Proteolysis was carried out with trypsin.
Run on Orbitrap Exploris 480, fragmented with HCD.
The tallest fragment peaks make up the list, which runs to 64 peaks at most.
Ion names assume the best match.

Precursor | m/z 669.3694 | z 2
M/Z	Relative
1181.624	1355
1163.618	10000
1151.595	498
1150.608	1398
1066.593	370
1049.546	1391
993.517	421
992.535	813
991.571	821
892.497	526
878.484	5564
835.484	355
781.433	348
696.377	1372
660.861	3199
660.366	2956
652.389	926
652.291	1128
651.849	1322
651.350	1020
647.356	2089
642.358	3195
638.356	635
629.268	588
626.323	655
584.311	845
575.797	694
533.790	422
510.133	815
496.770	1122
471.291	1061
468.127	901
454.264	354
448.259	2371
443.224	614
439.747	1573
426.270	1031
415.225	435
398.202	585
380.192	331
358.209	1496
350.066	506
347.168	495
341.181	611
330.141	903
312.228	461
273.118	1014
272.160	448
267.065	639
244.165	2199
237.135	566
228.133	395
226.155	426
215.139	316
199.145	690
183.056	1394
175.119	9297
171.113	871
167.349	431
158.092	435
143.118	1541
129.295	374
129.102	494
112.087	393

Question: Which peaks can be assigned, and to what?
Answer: y(1) +R (175.119); y(3) +GD (347.168); y(6) +PVV (642.358); y(8)²⁺ +PR (448.259); y(10)²⁺ +GN (533.790); y(11)²⁺ +T (584.311); b(2) +GI (171.113); b(3) +T (272.160); b(5) +GN (443.224); b(7) +PR (696.377); b(9) +PV (892.497); b(10) +V (991.571); b(12) +GD (1163.618); y(1)-NH3 (158.092); y(2)-NH3 (273.118); y(3)-NH3 (330.141); y(7)-NH3 (781.433); y(8)-NH3 (878.484); y(8)-NH3²⁺ (439.747); y(9)-NH3 (992.535); y(9)-NH3²⁺ (496.770); y(10)-NH3 (1049.546); y(11)-NH3 (1150.608); y(11)-NH3²⁺ (575.797); a(2) (143.118); a(3) (244.165); parent-H2O²⁺ (660.366); parent-NH3²⁺ (660.861); internal VV (199.145); internal IT (215.139); imm R-NH3 (112.087)

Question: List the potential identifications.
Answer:
  GITGNPRPVVGDR	very high, 99%